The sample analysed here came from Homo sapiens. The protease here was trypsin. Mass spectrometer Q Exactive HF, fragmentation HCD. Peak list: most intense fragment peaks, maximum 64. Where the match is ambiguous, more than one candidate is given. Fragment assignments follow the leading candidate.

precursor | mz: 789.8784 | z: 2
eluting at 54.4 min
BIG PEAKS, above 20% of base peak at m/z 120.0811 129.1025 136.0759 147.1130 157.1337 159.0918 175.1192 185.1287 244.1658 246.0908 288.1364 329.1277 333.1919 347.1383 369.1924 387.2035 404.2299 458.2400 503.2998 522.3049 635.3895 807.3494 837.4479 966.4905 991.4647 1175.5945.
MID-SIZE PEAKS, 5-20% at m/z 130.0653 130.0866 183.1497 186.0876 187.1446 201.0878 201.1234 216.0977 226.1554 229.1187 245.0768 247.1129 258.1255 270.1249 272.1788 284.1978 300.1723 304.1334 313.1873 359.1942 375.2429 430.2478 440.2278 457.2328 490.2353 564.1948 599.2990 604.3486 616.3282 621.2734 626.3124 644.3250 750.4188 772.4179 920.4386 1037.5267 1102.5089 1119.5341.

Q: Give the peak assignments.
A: 147.1130 (y1 +K), 244.1658 (y2 +P), 359.1942 (y3 +D), 490.2353 (y4 +M), 621.2734 (y5 +M), 807.3494 (y6 +W), 920.4386 (y7 +I), 1119.5341 (y9 +QA), 246.0908 (b2 +MN), 347.1383 (b3 +T), 129.1025 (y1-H2O), 130.0866 (y1-NH3), 226.1554 (y2-H2O), 1102.5089 (y9-NH3), 329.1277 (b3-H2O), 313.1873 (int(LQA)), 564.1948 (int(WMMD)), 159.0918 (immonium W)

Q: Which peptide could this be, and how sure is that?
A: MNTLQAIWMMDPK
Confidence: very high

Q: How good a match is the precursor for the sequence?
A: The mass error is +1.2 ppm, as the calculated m/z is 789.8775.

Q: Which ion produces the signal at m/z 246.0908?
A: m/z 246.0908 is due to b2, that is, the first 2 residues (MN), charge 1+.